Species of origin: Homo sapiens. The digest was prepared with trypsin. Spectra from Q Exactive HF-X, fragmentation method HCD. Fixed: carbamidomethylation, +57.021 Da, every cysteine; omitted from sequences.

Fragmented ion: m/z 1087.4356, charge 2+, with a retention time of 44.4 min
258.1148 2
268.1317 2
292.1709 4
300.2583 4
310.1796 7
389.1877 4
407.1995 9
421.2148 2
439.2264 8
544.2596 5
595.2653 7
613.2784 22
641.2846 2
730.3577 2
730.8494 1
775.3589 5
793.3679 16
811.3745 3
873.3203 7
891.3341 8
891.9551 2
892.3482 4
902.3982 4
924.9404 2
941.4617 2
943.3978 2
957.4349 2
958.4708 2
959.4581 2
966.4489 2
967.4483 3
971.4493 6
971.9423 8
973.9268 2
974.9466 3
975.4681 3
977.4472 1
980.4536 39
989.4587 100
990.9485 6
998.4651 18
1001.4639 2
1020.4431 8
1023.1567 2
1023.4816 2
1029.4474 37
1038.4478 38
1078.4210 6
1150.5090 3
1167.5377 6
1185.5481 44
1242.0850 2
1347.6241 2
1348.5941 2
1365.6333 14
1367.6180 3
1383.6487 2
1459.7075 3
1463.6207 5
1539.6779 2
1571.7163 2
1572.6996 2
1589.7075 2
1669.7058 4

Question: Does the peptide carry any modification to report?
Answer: Reportable modification: yes; a heavy SILAC label on R2, phosphorylation on S5, phosphorylation on T7 and a heavy SILAC label on R17.

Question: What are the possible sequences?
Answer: ER[+6.0201]DHS[+79.9663]PT[+79.9663]PSVFNSDEER[+6.0201]
How sure: highly likely, 95%

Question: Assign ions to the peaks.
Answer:
  292.1709 b2
  310.1796 y2
  389.1877 b3-18
  407.1995 b3
  421.2148 y3-18
  439.2264 y3
  544.2596 b4
  613.2784 b5-98
  641.2846 y5
  902.3982 y7
  973.9268 y16-98^2
  1001.4639 y8
  1038.4478 precursor-98^2
  1078.4210 precursor-18^2
  1167.5377 y10-18
  1185.5481 y10
  1365.6333 y12-98
  1463.6207 y12
  1669.7058 y14-98

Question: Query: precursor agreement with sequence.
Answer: The m/z should be 1087.4349 in theory, so the error is +0.6 ppm.

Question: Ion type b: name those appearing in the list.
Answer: b2, b3 and b4.